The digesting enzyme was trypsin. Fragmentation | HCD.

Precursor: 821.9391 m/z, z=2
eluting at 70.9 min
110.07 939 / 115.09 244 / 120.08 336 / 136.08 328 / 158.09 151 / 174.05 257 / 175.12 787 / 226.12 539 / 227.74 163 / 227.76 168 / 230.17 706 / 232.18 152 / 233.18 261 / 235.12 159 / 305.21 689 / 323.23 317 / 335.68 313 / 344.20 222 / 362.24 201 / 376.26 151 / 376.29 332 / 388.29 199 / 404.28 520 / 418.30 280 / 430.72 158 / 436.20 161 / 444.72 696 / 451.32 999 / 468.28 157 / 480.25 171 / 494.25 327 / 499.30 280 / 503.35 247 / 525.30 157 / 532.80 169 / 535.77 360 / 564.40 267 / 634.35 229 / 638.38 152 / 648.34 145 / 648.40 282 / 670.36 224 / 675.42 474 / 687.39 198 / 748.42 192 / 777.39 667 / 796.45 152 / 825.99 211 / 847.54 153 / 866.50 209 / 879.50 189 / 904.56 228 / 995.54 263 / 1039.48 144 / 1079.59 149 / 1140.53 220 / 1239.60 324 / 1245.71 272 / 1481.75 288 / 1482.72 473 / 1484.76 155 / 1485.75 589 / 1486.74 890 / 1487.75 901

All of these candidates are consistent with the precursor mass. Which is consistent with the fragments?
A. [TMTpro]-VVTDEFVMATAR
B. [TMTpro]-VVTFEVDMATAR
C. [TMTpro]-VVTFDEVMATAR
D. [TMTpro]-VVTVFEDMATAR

Best fit: C

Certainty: 90%
Peak labels:
120.08: F immonium
158.09: y1-NH3
175.12: y1
305.21: cleaved tag
376.29: a1
404.28: b1
503.35: b2
648.34: y6
777.39: y7
866.50: b5
995.54: b6
1039.48: y9
1140.53: y10
1239.60: y11